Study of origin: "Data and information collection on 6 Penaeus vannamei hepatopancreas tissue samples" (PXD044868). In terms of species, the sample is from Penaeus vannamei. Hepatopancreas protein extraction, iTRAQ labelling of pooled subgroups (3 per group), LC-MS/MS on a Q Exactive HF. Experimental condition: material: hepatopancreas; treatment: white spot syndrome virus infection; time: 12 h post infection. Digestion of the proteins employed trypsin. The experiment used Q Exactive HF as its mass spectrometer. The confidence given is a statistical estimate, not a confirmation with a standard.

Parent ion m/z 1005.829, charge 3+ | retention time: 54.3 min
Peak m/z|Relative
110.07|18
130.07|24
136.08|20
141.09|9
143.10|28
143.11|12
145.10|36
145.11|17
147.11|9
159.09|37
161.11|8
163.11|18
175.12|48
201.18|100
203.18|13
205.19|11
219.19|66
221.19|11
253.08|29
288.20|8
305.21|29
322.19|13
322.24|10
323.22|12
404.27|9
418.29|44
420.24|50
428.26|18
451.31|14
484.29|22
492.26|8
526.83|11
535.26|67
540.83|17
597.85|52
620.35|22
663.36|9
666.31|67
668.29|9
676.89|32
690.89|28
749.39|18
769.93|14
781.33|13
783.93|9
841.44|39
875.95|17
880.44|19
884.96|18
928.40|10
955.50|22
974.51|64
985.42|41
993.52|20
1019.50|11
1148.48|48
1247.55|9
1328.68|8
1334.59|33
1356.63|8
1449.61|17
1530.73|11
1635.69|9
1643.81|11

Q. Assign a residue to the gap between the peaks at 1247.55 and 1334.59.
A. Here the gap is 87.04, a match for serine (S) with its residue mass of 87.03.

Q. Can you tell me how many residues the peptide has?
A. It has 19 residues.

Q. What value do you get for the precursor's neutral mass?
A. From (m/z − 1.00728) × 3 we get 3014.465 Da.

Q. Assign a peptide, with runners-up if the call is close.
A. [iTRAQ8plex]-DDK[iTRAQ8plex]INWWDSVYGFDMSC[Carbamidomethyl]IR [99%]

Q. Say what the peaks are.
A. 666.31 (y5), 535.26 (b2), 597.85 (b5^2+), 420.24 (b1), 1148.48 (y9), 175.12 (y1), 985.42 (y8), 841.44 (b8^2+), 159.09 (imm. W), 1334.59 (y11), 690.89 (b6^2+), 484.29 (b3^2+), 136.08 (imm. Y), 884.96 (b9^2+), 1449.61 (y12), 540.83 (b4^2+), 875.95 (b9-H2O^2+), 781.33 (y6), 928.40 (y7), 1247.55 (y10), 1635.69 (y13), 783.93 (b7^2+), 288.20 (y2)

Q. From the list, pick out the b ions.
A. b1, b2, b3, b4, b5, b6, b7, b8 and b9.

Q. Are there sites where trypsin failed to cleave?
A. 1, after K3.